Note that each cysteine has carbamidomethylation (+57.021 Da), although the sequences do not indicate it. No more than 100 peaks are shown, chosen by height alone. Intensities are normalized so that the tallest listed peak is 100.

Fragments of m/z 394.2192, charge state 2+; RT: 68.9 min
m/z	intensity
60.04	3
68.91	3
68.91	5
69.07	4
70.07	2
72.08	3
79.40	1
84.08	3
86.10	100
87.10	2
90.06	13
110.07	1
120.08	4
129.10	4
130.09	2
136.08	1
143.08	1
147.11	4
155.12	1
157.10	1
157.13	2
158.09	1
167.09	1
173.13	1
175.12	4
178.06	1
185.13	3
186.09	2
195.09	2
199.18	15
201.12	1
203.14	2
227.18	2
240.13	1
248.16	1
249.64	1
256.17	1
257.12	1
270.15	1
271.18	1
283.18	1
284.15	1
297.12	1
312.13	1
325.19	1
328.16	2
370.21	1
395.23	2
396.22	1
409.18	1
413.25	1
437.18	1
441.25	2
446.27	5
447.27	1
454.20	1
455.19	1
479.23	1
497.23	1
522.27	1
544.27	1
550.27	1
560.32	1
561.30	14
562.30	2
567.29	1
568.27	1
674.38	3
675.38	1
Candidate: IAANAGSIA (0.98)
Theoretical neutral mass: 786.4236 Da
Precursor error: +0.4 ppm
Intensity explained: 57%
Cleavages seen: 6 of 8
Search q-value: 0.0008
Explained peaks: 60.04 -> Imm-S | 86.10 -> Imm-L/I | 87.10 -> Imm-L/I+i | 90.06 -> y_1 | 143.08 -> int. AA | 157.13 -> a_2 | 158.09 -> int. AN-CO | 173.13 -> int. SI-CO | 185.13 -> b_2 | 186.09 -> int. AN | 201.12 -> int. SI | 203.14 -> y_2 | 256.17 -> b_3 | 257.12 -> int. AAN | 328.16 -> int. AANA | 370.21 -> b_4 | 413.25 -> a_5 | 441.25 -> b_5 | 567.29 -> b_7-H2O | 568.27 -> b_7-NH3

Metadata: Organism of origin: Caenorhabditis elegans. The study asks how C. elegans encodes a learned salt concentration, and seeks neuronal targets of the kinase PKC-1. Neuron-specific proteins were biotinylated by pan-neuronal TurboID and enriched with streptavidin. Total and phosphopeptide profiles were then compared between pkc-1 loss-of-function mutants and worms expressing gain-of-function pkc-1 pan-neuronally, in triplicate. The sample: material: whole animals, neuronal proteins labelled by TurboID; genotype: pkc-1(nj3) loss of function; pan-neuronal TurboID; time: young adult; extract: streptavidin-enriched proteins, total peptides. Digestion: trypsin. These are HCD spectra acquired on Q Exactive HF.